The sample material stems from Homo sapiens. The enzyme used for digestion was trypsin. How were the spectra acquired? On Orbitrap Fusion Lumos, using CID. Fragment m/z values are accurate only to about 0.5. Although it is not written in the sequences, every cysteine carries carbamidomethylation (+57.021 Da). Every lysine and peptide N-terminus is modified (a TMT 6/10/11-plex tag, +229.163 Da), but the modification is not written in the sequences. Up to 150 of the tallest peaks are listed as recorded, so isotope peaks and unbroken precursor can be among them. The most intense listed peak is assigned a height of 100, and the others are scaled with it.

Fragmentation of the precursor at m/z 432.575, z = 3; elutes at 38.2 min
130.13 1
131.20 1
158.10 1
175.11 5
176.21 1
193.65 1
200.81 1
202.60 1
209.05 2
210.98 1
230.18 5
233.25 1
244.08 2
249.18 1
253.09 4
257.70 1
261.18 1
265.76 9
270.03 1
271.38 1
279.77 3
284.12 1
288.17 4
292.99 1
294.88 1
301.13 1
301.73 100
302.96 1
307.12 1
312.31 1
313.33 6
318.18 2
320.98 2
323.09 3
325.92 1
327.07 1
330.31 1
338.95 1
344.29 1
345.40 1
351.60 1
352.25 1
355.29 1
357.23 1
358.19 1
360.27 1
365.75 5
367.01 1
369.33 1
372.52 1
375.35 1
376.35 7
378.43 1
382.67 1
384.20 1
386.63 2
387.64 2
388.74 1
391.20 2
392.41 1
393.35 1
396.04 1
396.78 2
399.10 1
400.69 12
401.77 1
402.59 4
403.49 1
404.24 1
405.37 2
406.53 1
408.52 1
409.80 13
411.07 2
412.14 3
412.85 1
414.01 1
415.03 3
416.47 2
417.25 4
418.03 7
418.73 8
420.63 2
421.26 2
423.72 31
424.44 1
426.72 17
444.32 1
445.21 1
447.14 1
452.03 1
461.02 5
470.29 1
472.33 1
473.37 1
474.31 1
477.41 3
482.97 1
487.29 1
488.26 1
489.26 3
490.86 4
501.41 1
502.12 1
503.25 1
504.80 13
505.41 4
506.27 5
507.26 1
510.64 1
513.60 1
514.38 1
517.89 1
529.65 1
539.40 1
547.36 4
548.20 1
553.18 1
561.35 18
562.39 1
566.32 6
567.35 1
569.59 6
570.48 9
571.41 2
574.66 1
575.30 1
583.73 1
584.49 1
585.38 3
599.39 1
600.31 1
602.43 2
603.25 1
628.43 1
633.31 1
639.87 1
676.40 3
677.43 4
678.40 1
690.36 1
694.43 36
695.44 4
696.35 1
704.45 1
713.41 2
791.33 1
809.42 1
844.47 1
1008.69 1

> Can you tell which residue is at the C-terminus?
Residue: arginine (R).

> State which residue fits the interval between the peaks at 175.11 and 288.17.
The gap equals 113.06 and corresponds to leucine or isoleucine (L/I), which has a residue mass of 113.08.

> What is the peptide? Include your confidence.
RTDQMFLR
Confidence: almost certain

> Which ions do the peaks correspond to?
175.11 -> y1; 288.17 -> y2; 301.73 -> b3 2+; 365.75 -> b4 2+; 417.25 -> y3-H2O; 426.72 -> precursor-H2O 3+; 504.80 -> b6 2+; 561.35 -> b7 2+; 566.32 -> y4; 567.35 -> y4 13C; 585.38 -> b3-NH3; 602.43 -> b3; 603.25 -> b3 13C; 694.43 -> y5; 695.44 -> y5 13C; 713.41 -> b4-NH3

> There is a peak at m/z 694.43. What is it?
The ion y5 gives the peak at m/z 694.43; it corresponds to the last 5 residues (QMFLR), charge 1+.